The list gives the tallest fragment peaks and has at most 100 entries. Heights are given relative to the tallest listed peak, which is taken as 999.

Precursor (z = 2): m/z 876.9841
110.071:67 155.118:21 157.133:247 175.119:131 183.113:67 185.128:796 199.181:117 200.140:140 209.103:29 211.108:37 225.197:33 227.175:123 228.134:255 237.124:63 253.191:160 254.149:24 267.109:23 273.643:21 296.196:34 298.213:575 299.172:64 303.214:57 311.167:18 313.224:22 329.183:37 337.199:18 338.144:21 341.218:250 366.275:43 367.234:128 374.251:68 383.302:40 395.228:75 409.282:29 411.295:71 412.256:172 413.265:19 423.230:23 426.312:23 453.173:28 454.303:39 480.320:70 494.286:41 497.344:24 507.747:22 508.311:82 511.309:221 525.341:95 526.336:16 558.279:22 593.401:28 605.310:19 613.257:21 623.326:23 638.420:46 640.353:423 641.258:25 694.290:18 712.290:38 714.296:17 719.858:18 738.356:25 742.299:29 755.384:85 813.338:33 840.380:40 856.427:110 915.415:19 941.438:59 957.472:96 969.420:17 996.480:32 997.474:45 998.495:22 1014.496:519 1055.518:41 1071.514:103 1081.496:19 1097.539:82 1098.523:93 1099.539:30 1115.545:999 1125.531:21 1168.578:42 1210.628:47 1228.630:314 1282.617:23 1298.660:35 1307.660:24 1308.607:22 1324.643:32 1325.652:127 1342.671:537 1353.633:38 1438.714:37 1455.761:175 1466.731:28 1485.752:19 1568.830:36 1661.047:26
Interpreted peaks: H immonium (110.071), a2 (157.133), y1 (175.119), b2 (185.128), LL-CO internal (199.181), AK internal (200.140), HA internal (209.103), LL internal (227.175), LN internal (228.134), EH internal (267.109), b3 (298.213), y2 (303.214), NIT internal (329.183), HAK internal (337.199), EHA internal (338.144), LLN internal (341.218), y3 (374.251), a4 (383.302), b4 (411.295), ALLN internal (412.256), DEHA internal (453.173), LLNI internal (454.303), y4-NH3 (494.286), a5 (497.344), y9 2+ (507.747), b5-NH3 (508.311), y4 (511.309), b5 (525.341), y10 2+ (558.279), y5-NH3 (623.326), b6 (638.420), y5 (640.353), y6-NH3 (738.356), y6 (755.384), y7 (856.427), y8 (957.472), y9-H2O (996.480), y9-NH3 (997.474), y9 (1014.496), y10-H2O (1097.539), y10-NH3 (1098.523), y10 (1115.545), y11-H2O (1210.628), y11 (1228.630), y12-NH3 (1325.652), y12 (1342.671), y13 (1455.761), y14 (1568.830)
Call: LALLNITGTTDEHAKR
Match probability: 99%
Mods: none
Molecular formula: C75H129N23O25
Theoretical neutral mass: 1751.9530 Da
Precursor mass error: +0.4 ppm
Matched intensity: 80%
Measured neutral mass: 1751.954 Da

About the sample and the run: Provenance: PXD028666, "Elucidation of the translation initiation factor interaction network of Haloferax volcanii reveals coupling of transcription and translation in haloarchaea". The sample was obtained from Haloferax volcanii. Proteolysis was carried out with trypsin. Instrument: LTQ Orbitrap Velos; fragmentation: HCD.